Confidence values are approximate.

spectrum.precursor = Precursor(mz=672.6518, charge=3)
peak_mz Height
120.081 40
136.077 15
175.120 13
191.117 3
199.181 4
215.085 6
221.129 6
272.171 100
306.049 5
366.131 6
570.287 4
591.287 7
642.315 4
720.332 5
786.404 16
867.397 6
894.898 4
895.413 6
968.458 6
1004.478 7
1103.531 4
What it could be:
#1 YSDLNVDQITFEGFDPR (0.90)
Calculated mass: 2014.9272 Da; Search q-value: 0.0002; Protein: Glycerophosphoryl diester phosphodiesterase family protein (BruAb1_1172, Q57CX3); Residues: 226-242; Precursor neutral mass: 2014.934 Da; Order taken from the database: Y1-D3, L4-I9, G13-D15
Assignments: 272.17: y2; 120.08: imm(F); 136.08: imm(Y); 175.12: y1; 591.29: y5; 867.40: y7; 968.46: y8; 366.13: b3; 720.33: y6

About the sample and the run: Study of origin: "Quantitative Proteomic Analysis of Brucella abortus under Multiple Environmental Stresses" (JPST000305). Organism(s): Brucella abortus. Proteins were subjected to digestion with trypsin. Instrument | Q Exactive.